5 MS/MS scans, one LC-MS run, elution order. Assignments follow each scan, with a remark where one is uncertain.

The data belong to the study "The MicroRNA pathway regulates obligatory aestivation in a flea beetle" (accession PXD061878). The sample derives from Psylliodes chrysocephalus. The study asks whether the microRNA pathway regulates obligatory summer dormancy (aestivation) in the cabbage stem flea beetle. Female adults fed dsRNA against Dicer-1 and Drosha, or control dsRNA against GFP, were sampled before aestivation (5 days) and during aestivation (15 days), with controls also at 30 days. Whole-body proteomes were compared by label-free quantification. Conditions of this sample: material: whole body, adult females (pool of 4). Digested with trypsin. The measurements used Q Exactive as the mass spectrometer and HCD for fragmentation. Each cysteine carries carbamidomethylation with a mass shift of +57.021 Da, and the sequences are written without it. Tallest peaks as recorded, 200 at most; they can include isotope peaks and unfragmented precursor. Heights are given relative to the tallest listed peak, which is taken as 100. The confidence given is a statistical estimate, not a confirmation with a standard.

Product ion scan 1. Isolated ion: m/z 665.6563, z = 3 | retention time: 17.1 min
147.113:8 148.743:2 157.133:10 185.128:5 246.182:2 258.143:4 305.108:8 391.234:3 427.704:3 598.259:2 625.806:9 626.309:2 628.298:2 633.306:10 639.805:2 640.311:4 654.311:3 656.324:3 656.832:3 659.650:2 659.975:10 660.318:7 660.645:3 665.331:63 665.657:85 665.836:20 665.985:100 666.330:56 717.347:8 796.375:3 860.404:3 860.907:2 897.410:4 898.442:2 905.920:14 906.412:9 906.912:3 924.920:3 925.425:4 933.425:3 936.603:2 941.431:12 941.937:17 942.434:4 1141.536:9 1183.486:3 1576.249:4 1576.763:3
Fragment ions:
y1	147.113
y6	717.347
y7²⁺	427.704
y15²⁺	905.920
y16²⁺	941.431
b2	185.128
b10	1141.536
b11²⁺	639.805
b14²⁺	796.375
b15²⁺	860.404
b16²⁺	924.920
y2-H2O	258.143
y5-H2O	628.298
y15-NH3²⁺	897.410
a2	157.133
prec-H2O³⁺	659.650
prec-NH3³⁺	659.975
prec³⁺	665.657
prec³⁺ 13C	665.985
b15²⁺ 13C	860.907
b16²⁺ 13C	925.425
y16²⁺ 13C	941.937
y16²⁺ 13C2	942.434
What it could be:
#1 LADELRAEQDHAQNQEK (good, 90%)
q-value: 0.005

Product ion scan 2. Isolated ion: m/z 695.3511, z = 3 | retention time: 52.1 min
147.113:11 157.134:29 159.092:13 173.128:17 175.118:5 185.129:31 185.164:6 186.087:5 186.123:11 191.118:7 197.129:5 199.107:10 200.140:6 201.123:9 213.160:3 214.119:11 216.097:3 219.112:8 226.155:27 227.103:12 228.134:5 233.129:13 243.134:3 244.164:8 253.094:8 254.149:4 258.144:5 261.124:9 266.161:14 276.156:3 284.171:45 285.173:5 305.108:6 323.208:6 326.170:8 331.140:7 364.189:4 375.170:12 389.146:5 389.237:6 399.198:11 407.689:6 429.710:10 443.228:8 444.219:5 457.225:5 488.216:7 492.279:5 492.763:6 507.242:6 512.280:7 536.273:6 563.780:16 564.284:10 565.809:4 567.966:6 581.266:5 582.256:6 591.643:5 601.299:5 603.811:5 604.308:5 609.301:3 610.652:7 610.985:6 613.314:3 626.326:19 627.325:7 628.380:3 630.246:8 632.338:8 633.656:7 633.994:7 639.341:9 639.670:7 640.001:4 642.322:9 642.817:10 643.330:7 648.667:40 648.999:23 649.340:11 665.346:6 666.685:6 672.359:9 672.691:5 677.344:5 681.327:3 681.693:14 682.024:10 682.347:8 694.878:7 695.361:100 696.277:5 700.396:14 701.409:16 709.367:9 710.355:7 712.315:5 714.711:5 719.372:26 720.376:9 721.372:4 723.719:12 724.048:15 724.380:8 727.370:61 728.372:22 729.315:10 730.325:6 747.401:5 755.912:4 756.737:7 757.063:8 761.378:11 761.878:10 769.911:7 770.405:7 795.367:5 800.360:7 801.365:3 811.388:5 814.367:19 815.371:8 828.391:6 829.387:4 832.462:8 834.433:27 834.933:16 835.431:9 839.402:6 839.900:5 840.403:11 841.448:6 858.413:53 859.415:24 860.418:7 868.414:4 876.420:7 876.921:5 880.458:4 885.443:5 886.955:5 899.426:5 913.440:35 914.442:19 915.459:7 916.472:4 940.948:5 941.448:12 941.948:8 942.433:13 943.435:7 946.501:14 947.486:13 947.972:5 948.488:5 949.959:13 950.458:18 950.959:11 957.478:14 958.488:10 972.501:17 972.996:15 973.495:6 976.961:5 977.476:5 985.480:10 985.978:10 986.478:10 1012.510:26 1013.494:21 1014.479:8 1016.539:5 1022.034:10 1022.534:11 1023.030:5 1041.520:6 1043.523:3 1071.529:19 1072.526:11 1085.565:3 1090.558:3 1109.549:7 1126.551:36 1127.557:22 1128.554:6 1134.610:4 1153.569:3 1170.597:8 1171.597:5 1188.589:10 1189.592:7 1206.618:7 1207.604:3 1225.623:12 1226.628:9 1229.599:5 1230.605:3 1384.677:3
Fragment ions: no assignments
What it could be: unknown

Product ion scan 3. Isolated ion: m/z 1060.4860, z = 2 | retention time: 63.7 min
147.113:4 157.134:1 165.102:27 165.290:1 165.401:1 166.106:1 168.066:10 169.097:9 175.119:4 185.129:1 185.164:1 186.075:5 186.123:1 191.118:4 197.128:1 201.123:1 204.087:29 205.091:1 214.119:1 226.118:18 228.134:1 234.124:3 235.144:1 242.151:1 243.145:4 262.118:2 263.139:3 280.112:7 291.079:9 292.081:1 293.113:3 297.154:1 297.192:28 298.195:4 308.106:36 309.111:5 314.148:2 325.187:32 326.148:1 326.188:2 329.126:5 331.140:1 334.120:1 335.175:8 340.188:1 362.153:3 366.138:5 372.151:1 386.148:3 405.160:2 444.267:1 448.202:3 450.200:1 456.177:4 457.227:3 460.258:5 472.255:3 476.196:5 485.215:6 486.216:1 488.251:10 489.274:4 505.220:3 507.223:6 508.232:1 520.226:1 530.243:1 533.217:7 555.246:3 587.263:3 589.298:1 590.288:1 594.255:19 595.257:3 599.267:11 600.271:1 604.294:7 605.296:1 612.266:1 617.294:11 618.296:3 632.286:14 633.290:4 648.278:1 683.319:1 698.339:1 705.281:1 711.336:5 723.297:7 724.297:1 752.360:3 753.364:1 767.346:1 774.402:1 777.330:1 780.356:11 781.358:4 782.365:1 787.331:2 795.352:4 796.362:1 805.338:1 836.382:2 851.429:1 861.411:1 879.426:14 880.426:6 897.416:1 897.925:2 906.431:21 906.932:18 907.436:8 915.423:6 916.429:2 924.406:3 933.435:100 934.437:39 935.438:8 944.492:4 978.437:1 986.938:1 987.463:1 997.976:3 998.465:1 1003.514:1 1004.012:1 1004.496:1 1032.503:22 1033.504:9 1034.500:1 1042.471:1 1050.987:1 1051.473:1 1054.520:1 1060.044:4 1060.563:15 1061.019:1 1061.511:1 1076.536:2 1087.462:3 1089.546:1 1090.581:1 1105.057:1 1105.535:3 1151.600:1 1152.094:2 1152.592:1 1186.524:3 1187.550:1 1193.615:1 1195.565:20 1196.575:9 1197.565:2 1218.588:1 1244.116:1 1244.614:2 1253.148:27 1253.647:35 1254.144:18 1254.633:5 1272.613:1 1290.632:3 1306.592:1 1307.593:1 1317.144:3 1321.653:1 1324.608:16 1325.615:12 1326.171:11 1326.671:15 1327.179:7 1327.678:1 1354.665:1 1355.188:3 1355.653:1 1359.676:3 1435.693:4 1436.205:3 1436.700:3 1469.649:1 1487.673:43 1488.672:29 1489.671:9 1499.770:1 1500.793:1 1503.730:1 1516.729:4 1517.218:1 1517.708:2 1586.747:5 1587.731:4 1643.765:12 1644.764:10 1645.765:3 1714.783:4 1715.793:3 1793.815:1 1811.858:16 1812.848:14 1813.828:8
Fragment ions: no assignments
What it could be: no reliable match
Some peaks fit a peptide that may have been co-isolated: FCPAGVYEYVPLESGDGMK [z=2] - y1 147.113, b2 308.106, y3 335.175, b3 405.160, y4 450.200, b4 476.196, y5 507.223, b5 533.217, y6 594.255, b6 632.286, y7 723.297, b7 795.352, y8 836.382, y9 933.435, y10 1032.503, b9 1087.462, b10 1186.524, y11 1195.565, y12 1324.608, y13 1487.673, y14 1586.747, y15 1643.765, y17 1811.858

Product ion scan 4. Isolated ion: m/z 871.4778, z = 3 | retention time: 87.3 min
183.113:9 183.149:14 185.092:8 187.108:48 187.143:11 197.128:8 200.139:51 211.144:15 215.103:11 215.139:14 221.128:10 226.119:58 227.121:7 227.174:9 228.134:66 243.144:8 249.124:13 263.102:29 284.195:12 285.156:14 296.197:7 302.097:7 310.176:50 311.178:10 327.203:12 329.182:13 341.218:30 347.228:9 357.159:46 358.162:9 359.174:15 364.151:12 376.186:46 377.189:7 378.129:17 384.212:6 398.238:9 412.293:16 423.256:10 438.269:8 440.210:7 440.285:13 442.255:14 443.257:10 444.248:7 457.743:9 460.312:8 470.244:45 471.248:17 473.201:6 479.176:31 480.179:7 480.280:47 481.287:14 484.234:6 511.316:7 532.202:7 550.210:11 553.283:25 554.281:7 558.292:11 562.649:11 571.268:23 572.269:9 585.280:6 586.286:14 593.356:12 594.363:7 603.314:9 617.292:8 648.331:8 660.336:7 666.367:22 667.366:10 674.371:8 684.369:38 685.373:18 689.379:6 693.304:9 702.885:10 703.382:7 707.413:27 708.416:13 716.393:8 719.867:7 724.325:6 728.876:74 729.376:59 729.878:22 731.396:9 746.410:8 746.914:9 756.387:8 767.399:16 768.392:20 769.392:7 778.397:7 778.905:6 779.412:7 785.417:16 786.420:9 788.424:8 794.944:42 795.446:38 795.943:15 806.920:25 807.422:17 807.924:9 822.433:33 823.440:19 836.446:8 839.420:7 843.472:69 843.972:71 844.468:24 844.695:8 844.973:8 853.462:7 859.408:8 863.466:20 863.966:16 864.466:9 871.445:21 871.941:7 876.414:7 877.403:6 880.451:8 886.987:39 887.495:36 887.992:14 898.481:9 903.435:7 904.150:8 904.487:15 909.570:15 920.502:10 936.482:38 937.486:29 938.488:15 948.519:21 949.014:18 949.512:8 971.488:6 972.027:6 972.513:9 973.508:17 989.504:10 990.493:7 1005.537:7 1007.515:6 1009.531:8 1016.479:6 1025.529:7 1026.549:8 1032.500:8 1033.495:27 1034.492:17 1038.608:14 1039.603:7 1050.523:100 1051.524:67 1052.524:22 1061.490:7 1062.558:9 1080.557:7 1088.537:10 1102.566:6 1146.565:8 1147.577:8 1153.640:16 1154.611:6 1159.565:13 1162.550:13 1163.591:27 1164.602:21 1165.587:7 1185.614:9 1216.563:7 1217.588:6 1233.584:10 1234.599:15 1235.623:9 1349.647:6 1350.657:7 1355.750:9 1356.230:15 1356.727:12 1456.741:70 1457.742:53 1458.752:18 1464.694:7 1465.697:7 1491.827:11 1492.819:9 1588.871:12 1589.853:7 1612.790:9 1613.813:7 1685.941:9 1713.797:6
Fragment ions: no assignments
What it could be: no peptide assigned

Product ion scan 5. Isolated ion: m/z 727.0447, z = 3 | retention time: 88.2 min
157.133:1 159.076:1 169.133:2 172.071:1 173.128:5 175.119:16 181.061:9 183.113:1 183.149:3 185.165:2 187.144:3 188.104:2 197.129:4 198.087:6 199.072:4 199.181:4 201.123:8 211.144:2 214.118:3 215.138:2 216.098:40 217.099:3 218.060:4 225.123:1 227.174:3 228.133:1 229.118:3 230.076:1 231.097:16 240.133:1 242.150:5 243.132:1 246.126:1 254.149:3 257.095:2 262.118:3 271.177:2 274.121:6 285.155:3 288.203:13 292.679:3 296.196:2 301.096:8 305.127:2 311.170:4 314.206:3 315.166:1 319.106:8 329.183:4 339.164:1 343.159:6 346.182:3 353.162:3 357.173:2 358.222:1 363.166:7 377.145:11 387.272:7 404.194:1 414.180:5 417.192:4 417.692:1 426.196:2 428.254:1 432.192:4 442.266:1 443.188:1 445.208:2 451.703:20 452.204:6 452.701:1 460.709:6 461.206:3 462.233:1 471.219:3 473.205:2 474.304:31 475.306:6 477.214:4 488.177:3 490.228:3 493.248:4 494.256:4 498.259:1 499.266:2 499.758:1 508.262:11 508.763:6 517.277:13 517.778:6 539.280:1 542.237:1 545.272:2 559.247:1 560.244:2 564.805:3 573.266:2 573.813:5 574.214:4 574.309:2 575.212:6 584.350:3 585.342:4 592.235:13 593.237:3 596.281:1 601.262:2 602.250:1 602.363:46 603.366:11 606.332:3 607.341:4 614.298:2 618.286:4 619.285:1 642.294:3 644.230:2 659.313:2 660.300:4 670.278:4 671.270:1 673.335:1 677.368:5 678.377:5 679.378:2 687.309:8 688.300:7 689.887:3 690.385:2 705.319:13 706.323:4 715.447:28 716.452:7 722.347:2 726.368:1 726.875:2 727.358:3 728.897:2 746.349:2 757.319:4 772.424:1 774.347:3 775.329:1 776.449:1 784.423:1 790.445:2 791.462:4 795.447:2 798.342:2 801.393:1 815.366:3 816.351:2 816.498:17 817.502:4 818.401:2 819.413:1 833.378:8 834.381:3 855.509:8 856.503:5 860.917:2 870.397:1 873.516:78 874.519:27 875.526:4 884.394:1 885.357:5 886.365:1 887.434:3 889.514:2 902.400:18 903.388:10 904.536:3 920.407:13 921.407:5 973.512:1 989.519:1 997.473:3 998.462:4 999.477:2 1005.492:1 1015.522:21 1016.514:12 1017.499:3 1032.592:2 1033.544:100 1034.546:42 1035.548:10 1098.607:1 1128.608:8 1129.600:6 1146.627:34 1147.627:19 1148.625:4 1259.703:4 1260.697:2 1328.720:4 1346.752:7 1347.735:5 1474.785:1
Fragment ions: no assignments
What it could be: no peptide assigned